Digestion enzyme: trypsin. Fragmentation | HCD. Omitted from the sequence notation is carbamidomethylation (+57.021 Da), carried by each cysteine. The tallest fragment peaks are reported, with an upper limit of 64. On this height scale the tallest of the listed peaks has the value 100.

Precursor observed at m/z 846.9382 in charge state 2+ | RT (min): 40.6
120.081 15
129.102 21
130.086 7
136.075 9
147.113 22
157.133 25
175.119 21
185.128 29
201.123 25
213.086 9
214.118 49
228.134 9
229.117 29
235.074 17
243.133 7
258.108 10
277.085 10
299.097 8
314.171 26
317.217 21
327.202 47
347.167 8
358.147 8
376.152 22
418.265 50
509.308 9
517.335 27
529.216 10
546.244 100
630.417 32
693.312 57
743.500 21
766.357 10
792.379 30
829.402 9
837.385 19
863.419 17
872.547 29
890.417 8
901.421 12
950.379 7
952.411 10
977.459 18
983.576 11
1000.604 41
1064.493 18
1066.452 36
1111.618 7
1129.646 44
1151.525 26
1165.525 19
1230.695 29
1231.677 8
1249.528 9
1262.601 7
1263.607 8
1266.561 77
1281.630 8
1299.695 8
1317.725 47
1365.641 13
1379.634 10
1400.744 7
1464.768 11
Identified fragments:
y1: 147.11
y3: 317.22
y4: 418.27
y5: 517.34
y6: 630.42
y7: 743.50
y8: 872.55
y9: 1000.60
y10: 1129.65
y11: 1230.70
y12: 1317.73
y13: 1464.77
b2: 229.12
b3: 376.15
b8: 950.38
y1-H2O: 129.10
y1-NH3: 130.09
y9-NH3: 983.58
b3-H2O: 358.15
a2: 201.12
Sequence: VEM(ox)STEQEILVTGIK
Assignment confidence: confident, 99%
Modified residues: oxidation on M3
Calculated monoisotopic mass: 1691.8652 Da
Precursor error: -2.0 ppm
Explained intensity: 37%
Bonds covered: 12 of 14
Protein: ATP synthase subunit beta (ATP5B, A0A2B4SJB0)
Protein positions: 188-202
Protein's organism: Stylophora pistillata
Termini: one end was not made by the enzyme
Order taken from the database: V1-E2, G13-I14